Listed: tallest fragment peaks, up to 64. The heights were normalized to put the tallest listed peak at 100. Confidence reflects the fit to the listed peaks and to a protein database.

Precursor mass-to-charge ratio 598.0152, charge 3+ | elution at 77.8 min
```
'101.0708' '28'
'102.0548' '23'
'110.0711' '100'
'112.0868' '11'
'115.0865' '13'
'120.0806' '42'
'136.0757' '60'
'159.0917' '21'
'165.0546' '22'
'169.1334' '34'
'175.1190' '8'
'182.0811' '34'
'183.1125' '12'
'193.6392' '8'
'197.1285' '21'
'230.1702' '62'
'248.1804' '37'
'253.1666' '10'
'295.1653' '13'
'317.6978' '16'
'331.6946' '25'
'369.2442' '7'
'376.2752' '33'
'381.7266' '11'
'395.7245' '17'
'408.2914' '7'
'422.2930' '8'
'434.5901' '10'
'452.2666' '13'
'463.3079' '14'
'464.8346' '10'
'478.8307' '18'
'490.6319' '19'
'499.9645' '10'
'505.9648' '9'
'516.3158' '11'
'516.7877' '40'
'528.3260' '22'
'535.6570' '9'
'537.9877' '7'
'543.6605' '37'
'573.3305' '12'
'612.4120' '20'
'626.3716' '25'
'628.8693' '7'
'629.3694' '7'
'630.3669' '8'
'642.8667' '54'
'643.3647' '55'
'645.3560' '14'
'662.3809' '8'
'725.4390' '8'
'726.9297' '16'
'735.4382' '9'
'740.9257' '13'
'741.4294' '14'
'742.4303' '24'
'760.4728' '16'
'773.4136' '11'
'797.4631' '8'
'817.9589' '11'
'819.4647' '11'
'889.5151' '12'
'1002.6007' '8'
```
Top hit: (+229.16)-RFEQLELRPVLY (very strong, 99%)
PTMs: a TMT 6/10/11-plex tag on the N-terminus; Chemical formula: C81[13C]4H135N20[15N]O21; Mass error: -0.5 ppm; Matched intensity: 49%; Termini: one end was not made by the enzyme
Marked peaks:
mz,ion
101.0708,imm Q
102.0548,imm E
112.0868,imm R-NH3
120.0806,imm F
136.0757,imm Y
182.0811,y1
193.6392,b1++
230.1702,intact tag
295.1653,y2
331.6946,b3++
395.7245,b4++
452.2666,b5++
516.3158,b2-NH3
516.7877,b6++
573.3305,b7++
630.3669,y5-NH3
642.8667,b8-NH3++
643.3647,b8-NH3++ iso1
645.3560,b3-NH3
662.3809,b3
740.9257,b10-NH3++
741.4294,b10-NH3++ iso1
760.4728,y6
773.4136,b4-NH3
797.4631,b11-NH3++
889.5151,y7
1002.6007,y8

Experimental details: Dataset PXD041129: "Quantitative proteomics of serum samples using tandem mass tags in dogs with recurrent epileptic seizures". The biological material was derived from Canis lupus. Sample conditions: material: serum. The proteins had been digested by trypsin. The data come from Q Exactive.